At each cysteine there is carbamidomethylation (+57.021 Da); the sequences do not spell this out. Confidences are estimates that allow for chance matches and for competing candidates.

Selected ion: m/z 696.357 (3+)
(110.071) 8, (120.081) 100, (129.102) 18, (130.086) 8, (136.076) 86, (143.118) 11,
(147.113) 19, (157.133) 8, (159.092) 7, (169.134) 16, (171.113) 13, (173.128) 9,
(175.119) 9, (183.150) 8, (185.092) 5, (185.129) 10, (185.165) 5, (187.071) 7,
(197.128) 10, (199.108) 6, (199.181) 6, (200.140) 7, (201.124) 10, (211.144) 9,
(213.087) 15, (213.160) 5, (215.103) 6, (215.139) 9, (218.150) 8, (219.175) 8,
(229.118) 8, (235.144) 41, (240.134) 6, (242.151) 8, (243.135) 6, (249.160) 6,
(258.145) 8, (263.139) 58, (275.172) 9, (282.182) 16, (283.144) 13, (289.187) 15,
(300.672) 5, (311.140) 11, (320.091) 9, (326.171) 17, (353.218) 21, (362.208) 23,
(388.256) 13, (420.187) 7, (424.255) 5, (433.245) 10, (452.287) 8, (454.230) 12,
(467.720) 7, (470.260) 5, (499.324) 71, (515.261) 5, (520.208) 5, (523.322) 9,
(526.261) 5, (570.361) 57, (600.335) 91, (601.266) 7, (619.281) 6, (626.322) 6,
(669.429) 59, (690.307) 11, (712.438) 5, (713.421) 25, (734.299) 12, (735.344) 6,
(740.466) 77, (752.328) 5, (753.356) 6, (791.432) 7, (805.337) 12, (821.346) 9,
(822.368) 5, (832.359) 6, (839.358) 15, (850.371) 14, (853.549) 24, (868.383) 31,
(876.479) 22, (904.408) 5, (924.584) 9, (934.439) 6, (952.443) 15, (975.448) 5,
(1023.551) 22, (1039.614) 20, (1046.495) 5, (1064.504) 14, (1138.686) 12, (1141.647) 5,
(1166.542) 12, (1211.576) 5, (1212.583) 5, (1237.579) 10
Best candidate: IGTGGFGYDPVFYLPDLQK
Chance of being right: 99%
Runners-up: none
Mods: none | Matched intensity: 37% | Bonds covered: 10 of 18 | Source protein: dITP/XTP pyrophosphatase (GQ588_13120, A0A857DLA5) | Protein's organism: Dehalobacter restrictus | Neutral mass: 2086.049 Da | Residues the ladder does not order: I1-G2, T3-Y8, P10-V11, P15-D16
Fragment ions: y1 (147.113); y2 (275.172); y3 (388.256); y5 (600.335); y5++ (300.672); y6 (713.421); y7 (876.479); y8 (1023.551); b2 (171.113); b8 (753.356); b9 (868.383); b11 (1064.504); b12 (1211.576); y1-H2O (129.102); y1-NH3 (130.086); y2-NH3 (258.145); b6-H2O (515.261); b8-H2O (735.344); b9-H2O (850.371); b11-H2O (1046.495); a2 (143.118); internal-LPD (326.171); internal-PDLQ (454.230); Imm-F (120.081); Imm-Y (136.076); b12 isotope (1212.583)

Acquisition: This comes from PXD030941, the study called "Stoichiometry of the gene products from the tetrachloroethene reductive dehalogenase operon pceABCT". The biological source of the sample is Dehalobacter restrictus. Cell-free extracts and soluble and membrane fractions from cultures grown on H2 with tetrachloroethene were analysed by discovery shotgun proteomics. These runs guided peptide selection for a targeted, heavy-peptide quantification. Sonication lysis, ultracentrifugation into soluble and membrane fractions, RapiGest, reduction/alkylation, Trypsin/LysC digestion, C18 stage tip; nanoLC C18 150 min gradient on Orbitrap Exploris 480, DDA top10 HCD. The protein sample was treated with trypsin for digestion. For these measurements the instrument was Orbitrap Exploris 480 and fragmentation was done by HCD.